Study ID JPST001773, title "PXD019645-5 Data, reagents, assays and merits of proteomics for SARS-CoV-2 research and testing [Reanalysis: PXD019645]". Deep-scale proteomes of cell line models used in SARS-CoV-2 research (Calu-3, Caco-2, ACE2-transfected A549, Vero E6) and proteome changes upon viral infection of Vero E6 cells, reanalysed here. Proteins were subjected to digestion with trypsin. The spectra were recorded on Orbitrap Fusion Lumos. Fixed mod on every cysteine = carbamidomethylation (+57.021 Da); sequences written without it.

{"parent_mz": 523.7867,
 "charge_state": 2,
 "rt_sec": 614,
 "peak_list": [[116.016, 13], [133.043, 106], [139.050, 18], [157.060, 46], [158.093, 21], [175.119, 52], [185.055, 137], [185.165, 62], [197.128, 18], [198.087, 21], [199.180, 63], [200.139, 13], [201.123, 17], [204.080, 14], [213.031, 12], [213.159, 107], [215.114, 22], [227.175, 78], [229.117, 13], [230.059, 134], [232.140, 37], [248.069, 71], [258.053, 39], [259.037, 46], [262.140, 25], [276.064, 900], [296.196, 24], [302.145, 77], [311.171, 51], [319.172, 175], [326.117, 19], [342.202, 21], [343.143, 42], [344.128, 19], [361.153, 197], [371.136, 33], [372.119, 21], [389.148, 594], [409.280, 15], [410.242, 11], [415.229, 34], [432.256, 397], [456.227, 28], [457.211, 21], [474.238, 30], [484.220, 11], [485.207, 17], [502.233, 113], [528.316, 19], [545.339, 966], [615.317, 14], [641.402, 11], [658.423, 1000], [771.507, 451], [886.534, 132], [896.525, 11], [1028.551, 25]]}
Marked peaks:
  175.119 y(1) +R
  232.140 y(2) +G
  319.172 y(3) +S
  432.256 y(4) +I
  545.339 y(5) +I
  658.423 y(6) +I
  771.507 y(7) +I
  886.534 y(8) +D
  276.064 b(2) +CD
  389.148 b(3) +I
  502.233 b(4) +I
  615.317 b(5) +I
  158.093 y(1)-17
  215.114 y(2)-17
  302.145 y(3)-17
  415.229 y(4)-17
  528.316 y(5)-17
  641.402 y(6)-17
  258.053 b(2)-18
  371.136 b(3)-18
  484.220 b(4)-18
  133.043 a(1)
  248.069 a(2)
  361.153 a(3)
  474.238 a(4)
  199.180 int II-28
  201.123 int IS
  227.175 int II
  229.117 int DI
  342.202 int DII
ID: CDIIIISGR - firm, 99%
Chemical formula: C44H79N13O14S; Precursor mass error: -0.2 ppm; Share of listed intensity explained: 85%; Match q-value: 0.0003; Neutral mass: 1045.559 Da; Stretches of unproven order: none